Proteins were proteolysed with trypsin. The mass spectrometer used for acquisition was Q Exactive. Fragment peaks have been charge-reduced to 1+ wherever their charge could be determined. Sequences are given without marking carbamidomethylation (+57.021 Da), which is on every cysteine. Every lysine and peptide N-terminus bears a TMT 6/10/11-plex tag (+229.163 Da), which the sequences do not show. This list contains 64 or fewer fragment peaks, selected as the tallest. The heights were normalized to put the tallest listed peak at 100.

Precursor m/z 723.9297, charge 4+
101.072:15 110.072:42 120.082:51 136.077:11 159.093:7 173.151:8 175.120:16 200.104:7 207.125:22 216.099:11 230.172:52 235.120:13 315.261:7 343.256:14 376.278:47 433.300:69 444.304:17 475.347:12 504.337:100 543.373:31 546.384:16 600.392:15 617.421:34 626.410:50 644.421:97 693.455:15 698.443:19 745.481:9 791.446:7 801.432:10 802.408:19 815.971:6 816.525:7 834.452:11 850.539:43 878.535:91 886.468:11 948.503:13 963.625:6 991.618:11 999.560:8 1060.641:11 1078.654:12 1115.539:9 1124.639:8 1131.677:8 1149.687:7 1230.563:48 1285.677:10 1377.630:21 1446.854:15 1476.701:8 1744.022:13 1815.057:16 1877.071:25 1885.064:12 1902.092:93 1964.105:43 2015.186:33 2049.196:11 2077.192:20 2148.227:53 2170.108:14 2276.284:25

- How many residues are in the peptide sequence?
  The peptide is 23 residues long.

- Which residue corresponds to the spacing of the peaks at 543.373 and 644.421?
  The difference is 101.048, which corresponds to threonine (T), residue mass 101.048.

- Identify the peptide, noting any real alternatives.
  ITVTPHISALTLREDSIAQIAGK (0.99)

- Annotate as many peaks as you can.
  {"y1": 376.278, "y2": 433.300, "y3": 504.337, "y4": 617.421, "y5": 745.481, "y6": 816.525, "y13 2+": 815.971, "y14": 1744.022, "y15": 1815.057, "y16": 1902.092, "y17": 2015.186, "b1": 343.256, "b2": 444.304, "b3": 543.373, "b4": 644.421, "b6": 878.535, "b7": 991.618, "b8": 1078.654, "b9": 1149.687, "b15": 1877.071, "b16": 1964.105, "b17": 2077.192, "b18": 2148.227, "b19": 2276.284, "y4-NH3": 600.392, "y16-NH3": 1885.064, "b4-H2O": 626.410, "b8-H2O": 1060.641, "a1": 315.261, "a6": 850.539, "a7": 963.625, "a17": 2049.196, "parent 2+": 1446.854, "int(AQ)": 200.104, "int(PH-CO)": 207.125, "int(PH)": 235.120, "immonium Q": 101.072, "immonium H": 110.072, "whole tag": 230.172}

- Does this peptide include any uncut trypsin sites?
  1 missed: after R13.

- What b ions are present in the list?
  b1, b2, b3, b4, b6, b7, b8, b9, b15, b16, b17, b18 and b19.